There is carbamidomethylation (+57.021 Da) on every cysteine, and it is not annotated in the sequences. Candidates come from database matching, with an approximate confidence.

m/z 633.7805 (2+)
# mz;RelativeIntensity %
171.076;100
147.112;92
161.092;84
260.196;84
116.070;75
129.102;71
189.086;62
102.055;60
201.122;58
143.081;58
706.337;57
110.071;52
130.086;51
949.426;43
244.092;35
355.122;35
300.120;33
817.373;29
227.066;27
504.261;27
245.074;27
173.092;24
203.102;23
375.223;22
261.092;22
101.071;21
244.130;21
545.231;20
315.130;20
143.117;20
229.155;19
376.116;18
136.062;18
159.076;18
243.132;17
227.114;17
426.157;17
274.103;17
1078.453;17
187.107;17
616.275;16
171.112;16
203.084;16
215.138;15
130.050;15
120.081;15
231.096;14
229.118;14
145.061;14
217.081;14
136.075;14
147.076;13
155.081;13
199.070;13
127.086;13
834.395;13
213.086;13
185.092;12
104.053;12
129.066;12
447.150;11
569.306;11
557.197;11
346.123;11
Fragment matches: 147.11 is y1 +K; 260.20 is y2 +I; 375.22 is y3 +D; 504.26 is y4 +E; 706.34 is y6 +AM; 834.40 is y7 +Q; 949.43 is y8 +D; 189.09 is b2 +ST; 129.10 is y1-H2O; 130.09 is y1-NH3; 817.37 is y7-NH3; 171.08 is b2-H2O; 300.12 is b3-H2O; 161.09 is a2; 315.13 is internal-DQA; 346.12 is internal-TED; 376.12 is internal-MED; 447.15 is internal-AMED; 101.07 is Q immonium; 102.06 is E immonium; 104.05 is M immonium
Best hit: STEDQAMEDIK
How sure: 99%
Elemental formula: C50H83N13O23S
Share of listed intensity explained: 50%
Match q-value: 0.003
Protein: Alpha-S1-casein (CSN1S1, P02662)
Protein positions: 63-73

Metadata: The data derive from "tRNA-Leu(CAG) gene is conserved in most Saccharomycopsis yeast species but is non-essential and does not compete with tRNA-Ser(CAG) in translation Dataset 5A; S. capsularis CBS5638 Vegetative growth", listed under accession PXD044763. Derived from Saccharomycopsis capsularis. The sample: strain: CBS5638; material: cells; time: 3 days (vegetative growth); medium: YPD agar. Cleaved with trypsin. Spectrometer: Q Exactive. Fragment peaks have been charge-reduced to 1+ wherever their charge could be determined.